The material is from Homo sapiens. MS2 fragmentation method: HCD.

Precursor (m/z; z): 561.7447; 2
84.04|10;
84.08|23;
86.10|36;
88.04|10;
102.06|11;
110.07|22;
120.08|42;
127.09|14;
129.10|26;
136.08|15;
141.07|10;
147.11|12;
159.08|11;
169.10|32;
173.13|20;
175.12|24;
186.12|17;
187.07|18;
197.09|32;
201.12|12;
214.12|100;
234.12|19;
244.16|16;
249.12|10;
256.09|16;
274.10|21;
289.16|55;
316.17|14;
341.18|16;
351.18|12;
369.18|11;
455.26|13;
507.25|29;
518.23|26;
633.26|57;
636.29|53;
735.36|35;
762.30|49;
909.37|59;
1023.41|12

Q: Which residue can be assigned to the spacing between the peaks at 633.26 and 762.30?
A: The difference is 129.04, which corresponds to glutamate (E), residue mass 129.04.

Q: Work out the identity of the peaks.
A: b2+ at 214.12, y7+ at 909.37, y5+ at 633.26, y2+ at 289.16, y6+ at 762.30, imm(F) at 120.08, b2-NH3+ at 197.09, y4+ at 518.23, y1+ at 175.12, a2+ at 186.12, y8+ at 1023.41, imm(E) at 102.06, imm(D) at 88.04, imm(E-H2O) at 84.04

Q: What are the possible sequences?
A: VNFEDNDNR, probability 99%
Probable second peptide in the scan: ADSLVEGTSSR (2+, m/z 561.28): b2+ at 187.07, b3+ at 274.10, y5+ at 507.25, y6+ at 636.29, y7+ at 735.36